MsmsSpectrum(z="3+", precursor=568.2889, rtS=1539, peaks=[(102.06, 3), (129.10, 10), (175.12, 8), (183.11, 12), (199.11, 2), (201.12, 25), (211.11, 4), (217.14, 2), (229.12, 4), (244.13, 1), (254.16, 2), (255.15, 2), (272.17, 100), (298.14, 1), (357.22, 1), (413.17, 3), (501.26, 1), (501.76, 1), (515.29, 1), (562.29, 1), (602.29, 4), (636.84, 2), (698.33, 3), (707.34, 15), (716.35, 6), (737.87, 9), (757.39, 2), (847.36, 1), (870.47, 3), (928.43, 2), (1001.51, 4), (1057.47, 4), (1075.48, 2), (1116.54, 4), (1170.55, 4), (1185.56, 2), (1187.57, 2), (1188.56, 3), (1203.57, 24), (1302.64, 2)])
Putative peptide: EVSDMLRDELKDPR
Chance of being right: 90%
Mods: none
Theoretical neutral mass: 1701.8356 Da
Error: +5.4 ppm
Backbone bonds with an ion: 6 of 13
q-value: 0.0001
Neutral mass: 1701.845 Da
Order taken from the database: E1-V2, S3-D4, M5-E9, K11-D12
Matched peaks: y(1) +R = 175.12, y(2) +P = 272.17, y(4) +KD = 515.29, y(10) 2+ = 636.84, y(12) 2+ +SD = 737.87, b(2) +EV = 229.12, b(9) = 1075.48, b(10) +L = 1188.56, b(12) 2+ +KD = 716.35, y(2)-H2O = 254.16, y(2)-NH3 = 255.15, b(2)-H2O = 211.11, b(3)-H2O = 298.14, b(4)-H2O = 413.17, b(8)-H2O = 928.43, b(9)-H2O = 1057.47, b(10)-H2O = 1170.55, b(12)-H2O 2+ = 707.34, a(1) = 102.06, a(2) = 201.12, precursor-H2O 3+ = 562.29, KD internal = 244.13, LKD internal = 357.22

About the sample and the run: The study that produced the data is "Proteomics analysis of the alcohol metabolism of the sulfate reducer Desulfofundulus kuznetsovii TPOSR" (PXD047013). organism=Desulfofundulus sp. TPOSR. Recorded for this sample: strain: TPOSR (DSM 110707); genome: GCF_011393055.1; material: cells; treatment: lactate (20 mM) as electron donor; time: mid-exponential phase. The protease used was trypsin. Spectra were recorded on Orbitrap Exploris 480 using HCD fragmentation.